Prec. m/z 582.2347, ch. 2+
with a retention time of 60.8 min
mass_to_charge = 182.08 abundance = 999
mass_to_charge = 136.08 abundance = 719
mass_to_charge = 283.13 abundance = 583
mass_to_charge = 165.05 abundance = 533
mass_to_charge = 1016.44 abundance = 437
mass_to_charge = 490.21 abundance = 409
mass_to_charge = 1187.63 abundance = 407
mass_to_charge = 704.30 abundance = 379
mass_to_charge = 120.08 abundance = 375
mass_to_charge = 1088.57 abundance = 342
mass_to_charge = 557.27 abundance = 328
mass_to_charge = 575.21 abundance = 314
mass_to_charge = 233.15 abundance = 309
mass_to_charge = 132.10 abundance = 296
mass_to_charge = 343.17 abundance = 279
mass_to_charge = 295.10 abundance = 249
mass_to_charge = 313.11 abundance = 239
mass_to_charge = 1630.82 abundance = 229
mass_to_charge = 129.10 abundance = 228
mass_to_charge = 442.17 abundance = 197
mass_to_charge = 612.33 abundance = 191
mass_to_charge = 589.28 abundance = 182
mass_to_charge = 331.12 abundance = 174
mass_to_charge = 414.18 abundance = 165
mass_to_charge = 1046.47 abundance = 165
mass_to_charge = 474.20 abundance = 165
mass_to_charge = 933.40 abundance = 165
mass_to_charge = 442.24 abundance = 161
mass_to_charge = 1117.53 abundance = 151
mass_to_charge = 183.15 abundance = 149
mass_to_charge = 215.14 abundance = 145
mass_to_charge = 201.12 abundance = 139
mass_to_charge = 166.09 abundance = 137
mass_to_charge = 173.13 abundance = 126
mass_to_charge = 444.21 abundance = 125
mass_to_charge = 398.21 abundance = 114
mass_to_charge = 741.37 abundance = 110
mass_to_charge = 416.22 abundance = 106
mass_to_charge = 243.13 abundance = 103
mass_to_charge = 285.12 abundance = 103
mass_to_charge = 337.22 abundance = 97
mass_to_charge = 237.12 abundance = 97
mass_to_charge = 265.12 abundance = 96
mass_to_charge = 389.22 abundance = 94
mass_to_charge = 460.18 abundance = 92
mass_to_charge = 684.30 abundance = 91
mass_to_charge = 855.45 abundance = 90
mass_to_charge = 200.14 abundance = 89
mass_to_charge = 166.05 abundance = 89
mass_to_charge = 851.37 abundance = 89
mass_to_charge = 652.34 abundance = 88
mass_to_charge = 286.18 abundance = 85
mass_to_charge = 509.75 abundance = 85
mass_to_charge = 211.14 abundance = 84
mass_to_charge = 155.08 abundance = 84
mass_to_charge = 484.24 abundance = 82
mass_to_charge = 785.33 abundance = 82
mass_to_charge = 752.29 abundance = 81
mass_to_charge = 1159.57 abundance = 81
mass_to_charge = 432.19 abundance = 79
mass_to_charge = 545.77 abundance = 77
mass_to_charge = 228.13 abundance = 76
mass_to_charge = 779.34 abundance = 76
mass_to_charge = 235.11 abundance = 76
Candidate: DPNFYDETY
Reliability: firm
Modified residues: none
Theoretical neutral mass: 1162.4455 Da
Share of listed intensity explained: 21%
Cleavages seen: 4 of 8
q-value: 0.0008
Protein match: Heterogeneous nuclear ribonucleoprotein K (HNRNPK, P61978)
Species: Homo sapiens
Precursor neutral mass: 1162.455 Da
Stretches of unproven order: D1-F4, Y5-D6
Peak labels: Imm-Y 136.08; y1 182.08; y2-H2O 265.12; y2 283.13; b4 474.20; b6 752.29

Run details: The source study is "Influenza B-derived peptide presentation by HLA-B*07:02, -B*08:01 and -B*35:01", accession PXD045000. The sample was obtained from Homo sapiens. Recorded for this sample: strain: C1R.B*35:01; material: B-lymphoblastoid cells; genotype: transfected with HLA-B*35:01; treatment: uninfected; extract: HLA class I peptides immunopurified with W6/32 antibody; fraction: pool 8. Which protease was used? None; the peptides were measured undigested. For these measurements the instrument was Q Exactive.